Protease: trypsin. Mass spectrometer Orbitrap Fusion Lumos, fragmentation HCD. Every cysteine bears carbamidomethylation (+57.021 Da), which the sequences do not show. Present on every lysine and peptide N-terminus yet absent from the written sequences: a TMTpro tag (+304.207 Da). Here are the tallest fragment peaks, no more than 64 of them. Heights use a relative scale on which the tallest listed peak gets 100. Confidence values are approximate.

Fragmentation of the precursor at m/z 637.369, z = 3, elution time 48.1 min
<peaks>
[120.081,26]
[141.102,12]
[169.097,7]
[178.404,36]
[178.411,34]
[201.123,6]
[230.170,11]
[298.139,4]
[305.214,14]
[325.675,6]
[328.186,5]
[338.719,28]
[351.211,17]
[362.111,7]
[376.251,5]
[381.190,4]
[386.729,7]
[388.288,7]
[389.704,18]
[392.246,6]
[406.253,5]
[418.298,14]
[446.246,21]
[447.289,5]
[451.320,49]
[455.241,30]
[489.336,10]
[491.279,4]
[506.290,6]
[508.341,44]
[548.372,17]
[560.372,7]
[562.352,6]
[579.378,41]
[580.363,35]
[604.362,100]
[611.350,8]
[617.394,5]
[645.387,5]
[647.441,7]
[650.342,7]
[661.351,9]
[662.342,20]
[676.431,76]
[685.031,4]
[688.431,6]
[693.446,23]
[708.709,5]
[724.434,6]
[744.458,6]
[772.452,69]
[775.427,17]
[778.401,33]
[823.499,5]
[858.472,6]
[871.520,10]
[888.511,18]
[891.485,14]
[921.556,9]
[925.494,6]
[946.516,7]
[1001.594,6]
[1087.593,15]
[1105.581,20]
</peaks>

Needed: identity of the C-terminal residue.
It is lysine (K).

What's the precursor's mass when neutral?
With 1.00728 as the proton mass, (m/z − 1.00728) × 3 = 1909.085 Da.

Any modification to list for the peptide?
No, none.

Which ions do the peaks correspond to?
y1 (451.320), y2 (508.341), y3 (579.378), y4 (676.431), y4(2+) (338.719), y5 (823.499), b1 (418.298), b2 (489.336), b3 (604.362), b5 (772.452), b6 (871.520), b8 (1087.593), y3-17 (562.352), a5 (744.458), internal-PA-28 (141.102), internal-PA (169.097), internal-VT (201.123), Imm-F (120.081), intact tag (305.214)

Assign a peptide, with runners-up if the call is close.
LADPAVTDFPAGK, 99%

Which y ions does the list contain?
y1, y2, y3, y4 and y5.